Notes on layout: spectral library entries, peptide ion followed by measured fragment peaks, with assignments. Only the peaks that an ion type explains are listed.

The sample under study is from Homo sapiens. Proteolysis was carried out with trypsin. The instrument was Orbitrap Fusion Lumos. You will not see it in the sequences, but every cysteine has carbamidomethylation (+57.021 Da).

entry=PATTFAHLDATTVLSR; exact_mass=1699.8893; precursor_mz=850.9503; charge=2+
141.101 / 84 <a2>
169.097 / 124 <b2>
175.118 / 163 <y1>
245.124 / 62 <y2-17>
252.134 / 113 <b3-18>
262.151 / 72 <y2>
270.143 / 183 <b3>
353.181 / 143 <b4-18>
371.189 / 106 <b4>
375.238 / 64 <y3>
500.247 / 80 <b5-18>
556.806 / 98 <y10(2+)>
571.289 / 100 <b6-18>
589.293 / 101 <b6>
665.860 / 81 <y12(2+)>
698.359 / 84 <a7>
708.351 / 62 <b7-18>
716.381 / 65 <y13(2+)>
726.353 / 166 <b7>
747.433 / 361 <y7>
766.910 / 187 <y14(2+)>
802.423 / 74 <y15(2+)>
802.922 / 109 <y15(2+) M+1>
839.437 / 73 <b8>
841.948 / 145 <parent-18(2+)>
862.459 / 587 <y8>
975.540 / 627 <y9>
1112.600 / 999 <y10>
1183.634 / 608 <y11>
1330.705 / 237 <y12>
1431.755 / 122 <y13>
Match probability: 99%